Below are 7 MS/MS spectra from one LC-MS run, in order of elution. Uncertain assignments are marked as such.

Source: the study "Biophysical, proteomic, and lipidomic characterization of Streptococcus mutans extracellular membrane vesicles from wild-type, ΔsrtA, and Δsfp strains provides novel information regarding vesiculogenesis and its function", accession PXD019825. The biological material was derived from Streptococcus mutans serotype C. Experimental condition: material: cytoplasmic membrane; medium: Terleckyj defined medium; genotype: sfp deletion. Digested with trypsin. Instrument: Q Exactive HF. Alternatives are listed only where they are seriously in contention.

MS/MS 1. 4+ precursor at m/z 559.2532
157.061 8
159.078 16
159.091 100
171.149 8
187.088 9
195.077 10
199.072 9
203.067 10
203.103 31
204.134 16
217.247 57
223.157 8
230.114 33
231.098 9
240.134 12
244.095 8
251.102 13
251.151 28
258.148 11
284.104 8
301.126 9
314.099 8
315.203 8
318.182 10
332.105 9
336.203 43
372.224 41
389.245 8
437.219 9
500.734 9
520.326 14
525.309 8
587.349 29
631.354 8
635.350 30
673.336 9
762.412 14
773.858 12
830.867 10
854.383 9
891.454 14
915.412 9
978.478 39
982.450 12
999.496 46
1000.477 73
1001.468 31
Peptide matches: {"TQSAWNSDSEKPFDDHLQ[Deamidated]K": 0.60}
Fragment ions:
159.09,Imm-W
1000.48,y(8)+
230.11,b(2)+
773.86,y(13)++
982.45,y(8)-H2O+
258.15,y(2)-H2O+
830.87,y(14)++
915.41,y(15)-NH3++
500.73,y(8)++
389.25,y(3)+

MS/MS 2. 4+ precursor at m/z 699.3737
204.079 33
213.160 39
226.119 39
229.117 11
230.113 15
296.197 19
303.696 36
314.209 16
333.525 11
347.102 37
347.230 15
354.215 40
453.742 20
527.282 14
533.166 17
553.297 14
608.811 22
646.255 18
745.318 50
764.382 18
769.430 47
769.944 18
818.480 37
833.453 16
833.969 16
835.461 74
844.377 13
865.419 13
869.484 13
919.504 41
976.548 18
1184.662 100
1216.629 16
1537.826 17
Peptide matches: {"C[Carbamidomethyl]ADADLVVITAGAPQKPGETRLDLVGK": 0.90}
Mass error: -1.4 ppm
Fragment ions:
1184.66,y(11)+
745.32,b(7)+
769.43,y(14)++
919.50,y(18)++
354.22,PQK internal
213.16,LV internal
226.12,PQ internal
347.10,b(3)+
204.08,a(2)+
296.20,VIT-H2O internal
646.26,b(6)+
533.17,b(5)+
833.45,y(16)++
314.21,VIT internal
230.11,TAG internal
844.38,b(8)+
229.12,DL internal

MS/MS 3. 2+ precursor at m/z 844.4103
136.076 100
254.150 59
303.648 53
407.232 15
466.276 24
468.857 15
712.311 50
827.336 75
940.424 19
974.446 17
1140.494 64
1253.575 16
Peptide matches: {"ASIYLAEIN[Deamidated]GYDTEK": 0.90}
Mass error: +4.3 ppm
Fragment ions:
136.08,Imm-Y
827.34,y(7)+
1140.49,y(10)+
254.15,b(3)-H2O+
712.31,y(6)+
940.42,y(8)+
1253.58,y(11)+

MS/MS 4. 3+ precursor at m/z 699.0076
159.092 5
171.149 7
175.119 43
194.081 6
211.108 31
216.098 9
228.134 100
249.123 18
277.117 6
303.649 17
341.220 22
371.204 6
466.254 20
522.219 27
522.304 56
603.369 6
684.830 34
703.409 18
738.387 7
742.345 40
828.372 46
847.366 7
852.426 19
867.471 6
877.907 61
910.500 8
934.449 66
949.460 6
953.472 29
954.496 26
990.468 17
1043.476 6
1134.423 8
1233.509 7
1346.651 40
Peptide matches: {"VQLVGDDFFVTNTDYLAR with a sodium ion in place of a proton (+21.982 Da) (unlocalised)": 0.90}
Fragment ions:
228.13,b(2)+
934.45,y(16)++
877.91,y(15)++
522.30,y(4)+
828.37,y(14)++
175.12,y(1)+
742.35,y(12)++
211.11,b(2)-NH3+
953.47,y(8)+
341.22,b(3)+
852.43,y(7)+
216.10,TN internal
738.39,y(6)+
1043.48,b(9)+

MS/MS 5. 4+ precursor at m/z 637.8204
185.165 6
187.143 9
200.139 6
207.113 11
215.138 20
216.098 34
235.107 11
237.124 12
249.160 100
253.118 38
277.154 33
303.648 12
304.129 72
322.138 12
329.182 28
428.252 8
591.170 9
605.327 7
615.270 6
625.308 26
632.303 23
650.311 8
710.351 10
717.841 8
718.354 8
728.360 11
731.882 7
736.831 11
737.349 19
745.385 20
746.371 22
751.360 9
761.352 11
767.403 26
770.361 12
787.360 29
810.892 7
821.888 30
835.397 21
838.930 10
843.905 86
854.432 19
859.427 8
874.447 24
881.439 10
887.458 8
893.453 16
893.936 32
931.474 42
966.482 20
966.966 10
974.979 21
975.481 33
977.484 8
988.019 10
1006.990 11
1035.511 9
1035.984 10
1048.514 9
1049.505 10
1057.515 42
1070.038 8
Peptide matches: {"GTYITNLVLTTTQGPGIKVDANSF + a calcium ion in place of two protons (+37.947 Da) (site open)": 0.40}
Fragment ions:
843.91,y(16)++
304.13,b(3)-H2O+
1057.52,y(20)++
253.12,y(2)+
787.36,y(15)++
329.18,ITN internal
632.30,b(6)-H2O+
746.37,b(7)-NH3+
835.40,y(16)-NH3++
745.39,b(7)-H2O+
893.45,y(17)++
322.14,b(3)+
736.83,y(14)++
235.11,y(2)-H2O+
1006.99,y(19)++
591.17,y(5)+
1048.51,y(20)-H2O++
650.31,b(6)+

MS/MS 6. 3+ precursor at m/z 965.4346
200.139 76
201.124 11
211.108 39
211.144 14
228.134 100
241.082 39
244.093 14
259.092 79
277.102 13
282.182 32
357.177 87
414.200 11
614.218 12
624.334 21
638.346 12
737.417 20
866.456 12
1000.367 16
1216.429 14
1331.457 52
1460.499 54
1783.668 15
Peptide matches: {"NLEPLAVNEIEVIEDSEEQEDTVEE plus a sodium ion in place of a proton (+21.982 Da), site not determined": 0.40}
Fragment ions:
228.13,b(2)+
357.18,b(3)+
259.09,y(2)-H2O+
200.14,a(2)+
1460.50,y(12)+
1331.46,y(11)+
211.11,b(2)-NH3+
282.18,PLA internal
624.33,PLAVNE internal
737.42,b(7)+
1000.37,y(8)+
1783.67,y(15)-H2O+
244.09,NE internal
211.14,PL internal
1216.43,y(10)+
277.10,y(2)+
614.22,y(5)+
638.35,b(6)+
201.12,TV internal

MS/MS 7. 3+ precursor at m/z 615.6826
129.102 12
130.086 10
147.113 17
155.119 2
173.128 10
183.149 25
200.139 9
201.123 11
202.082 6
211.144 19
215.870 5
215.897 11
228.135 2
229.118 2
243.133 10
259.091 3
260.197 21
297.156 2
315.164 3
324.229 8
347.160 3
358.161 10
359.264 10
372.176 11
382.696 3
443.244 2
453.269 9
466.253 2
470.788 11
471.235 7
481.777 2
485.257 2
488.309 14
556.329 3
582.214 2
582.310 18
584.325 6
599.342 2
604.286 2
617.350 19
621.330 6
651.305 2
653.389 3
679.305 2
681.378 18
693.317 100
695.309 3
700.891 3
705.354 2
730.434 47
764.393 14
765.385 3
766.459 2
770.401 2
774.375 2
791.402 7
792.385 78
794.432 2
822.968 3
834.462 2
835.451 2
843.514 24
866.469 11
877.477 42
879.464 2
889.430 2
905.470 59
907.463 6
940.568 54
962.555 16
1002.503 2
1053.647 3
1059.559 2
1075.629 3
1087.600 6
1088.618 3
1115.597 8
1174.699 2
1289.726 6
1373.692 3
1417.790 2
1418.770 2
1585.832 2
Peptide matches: {"ISNIQDVLPLLEEVLK with a sodium ion in place of a proton (+21.982 Da); the site is not settled": 0.90}
Fragment ions:
693.32,b(6)+
792.39,b(7)+
905.47,b(8)+
940.57,y(8)+
730.43,y(6)+
877.48,a(8)+
183.15,LP-CO internal
843.51,y(7)+
260.20,y(2)+
617.35,y(5)+
211.14,LP internal
681.38,PLLEEV internal
582.31,PLLEE internal
147.11,y(1)+
488.31,y(4)+
764.39,a(7)+
129.10,y(1)-H2O+
866.47,y(15)++
470.79,y(8)++
372.18,LEE internal
201.12,b(2)+
173.13,a(2)+
243.13,LE internal
358.16,EEV internal
130.09,y(1)-NH3+
359.26,y(3)+
200.14,NI-CO internal
453.27,PLLE internal
324.23,LPL internal
1115.60,b(10)+
1289.73,y(11)+
202.08,SN internal
315.16,b(3)+
259.09,EE internal
700.89,y(12)-NH3++
1053.65,y(9)+
822.97,y(14)++
599.34,y(5)-H2O+
1417.79,y(12)+
1585.83,b(14)+
774.38,b(7)-H2O+
297.16,b(3)-H2O+
229.12,EV internal
485.26,LLEE internal
228.14,NI internal